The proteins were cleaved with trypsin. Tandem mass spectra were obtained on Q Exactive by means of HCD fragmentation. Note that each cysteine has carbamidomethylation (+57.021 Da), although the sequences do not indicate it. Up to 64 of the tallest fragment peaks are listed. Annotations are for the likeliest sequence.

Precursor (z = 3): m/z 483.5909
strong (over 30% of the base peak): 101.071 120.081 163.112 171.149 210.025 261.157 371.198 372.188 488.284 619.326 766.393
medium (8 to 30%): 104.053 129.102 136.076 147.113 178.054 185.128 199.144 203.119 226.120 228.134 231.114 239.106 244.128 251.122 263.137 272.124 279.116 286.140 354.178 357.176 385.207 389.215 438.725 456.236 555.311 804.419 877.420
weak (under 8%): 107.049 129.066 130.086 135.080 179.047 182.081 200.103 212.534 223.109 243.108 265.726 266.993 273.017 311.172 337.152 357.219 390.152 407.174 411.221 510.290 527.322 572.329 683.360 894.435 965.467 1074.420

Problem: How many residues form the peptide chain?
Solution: The peptide has 13 residues.

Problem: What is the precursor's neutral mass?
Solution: M = (m/z − 1.00728) × 3 = 1447.751 Da.

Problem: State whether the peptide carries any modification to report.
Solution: No, none.

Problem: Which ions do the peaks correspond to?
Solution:
ion	m/z
immonium F	120.081
a2	171.149
y4	488.284
y5	619.326
y2	261.157
immonium Q	101.071
y6	766.393
y3-17	372.188
immonium M	104.053
y3	389.215
y1-18	129.102
b2	199.144
GDL internal	286.140
VGD internal	272.124
VGDL internal	385.207
VQ internal	228.134
FM internal	279.116
GDLA internal	357.176
y7-17	877.420
FM-28 internal	251.122
b6	555.311
LA internal	185.128
y1	147.113
y2-17	244.128
AQ internal	200.103
y1-17	130.086
a6	527.322
QFM internal	407.174
QN internal	243.108

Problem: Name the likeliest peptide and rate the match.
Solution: VVGDLAQFMVQNK
Conf.: high, 99%

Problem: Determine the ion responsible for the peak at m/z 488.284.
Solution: Peak at m/z 488.284, assigned y4: the last 4 residues (VQNK), charge 1+.